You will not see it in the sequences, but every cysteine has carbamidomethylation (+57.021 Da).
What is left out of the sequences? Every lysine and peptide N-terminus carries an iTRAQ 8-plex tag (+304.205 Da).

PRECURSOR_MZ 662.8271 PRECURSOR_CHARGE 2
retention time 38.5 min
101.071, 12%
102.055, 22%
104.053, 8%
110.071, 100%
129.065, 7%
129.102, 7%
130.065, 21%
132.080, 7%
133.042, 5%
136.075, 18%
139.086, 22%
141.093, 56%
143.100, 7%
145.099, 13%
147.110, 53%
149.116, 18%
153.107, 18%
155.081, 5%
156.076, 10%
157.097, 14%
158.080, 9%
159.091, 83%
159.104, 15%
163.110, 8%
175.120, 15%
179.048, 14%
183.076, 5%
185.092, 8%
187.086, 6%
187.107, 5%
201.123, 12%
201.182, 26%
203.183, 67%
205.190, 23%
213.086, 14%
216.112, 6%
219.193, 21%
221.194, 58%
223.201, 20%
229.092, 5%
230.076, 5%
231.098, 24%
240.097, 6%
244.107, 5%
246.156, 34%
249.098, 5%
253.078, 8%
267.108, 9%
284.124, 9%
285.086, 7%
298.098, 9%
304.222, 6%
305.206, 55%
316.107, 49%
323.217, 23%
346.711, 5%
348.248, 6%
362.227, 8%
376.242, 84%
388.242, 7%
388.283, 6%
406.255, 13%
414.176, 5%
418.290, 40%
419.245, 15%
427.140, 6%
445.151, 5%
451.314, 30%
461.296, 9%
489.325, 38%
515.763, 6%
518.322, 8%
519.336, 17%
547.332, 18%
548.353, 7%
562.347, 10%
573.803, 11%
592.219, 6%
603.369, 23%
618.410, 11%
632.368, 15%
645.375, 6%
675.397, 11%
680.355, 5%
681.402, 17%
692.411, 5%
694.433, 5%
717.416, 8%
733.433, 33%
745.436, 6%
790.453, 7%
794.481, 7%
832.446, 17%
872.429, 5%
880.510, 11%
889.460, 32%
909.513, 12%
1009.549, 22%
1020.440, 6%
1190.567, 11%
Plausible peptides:
1) TLVDFEHC - 0.85
PTMs: only the fixed ones
Molecular formula: C51[13C]7H89N14[15N]O18S
Precursor error: -3.0 ppm
Bond coverage: 7 of 7
Protein: Leucine-rich repeat-containing protein 15 (C7M84_002252, A0A3R7QHG7)
Residues: 314-321
Taxon: Penaeus vannamei
Specificity: one end was not made by the enzyme
Peak identities:
102.055 immonium E
110.071 immonium H
133.042 immonium C(cam)
179.048 y1
298.098 y2-H2O
316.107 y2
406.255 b1
427.140 y3-H2O
445.151 y3
519.336 b2
573.803 b7 2+
592.219 y4
618.410 b3
733.433 b4
880.510 b5
1009.549 b6

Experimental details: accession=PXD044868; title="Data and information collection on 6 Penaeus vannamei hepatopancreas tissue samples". The material is from Penaeus vannamei. Sample details: material: hepatopancreas; treatment: white spot syndrome virus infection; time: 12 h post infection. Digest: trypsin. Acquisition instrument: Q Exactive HF.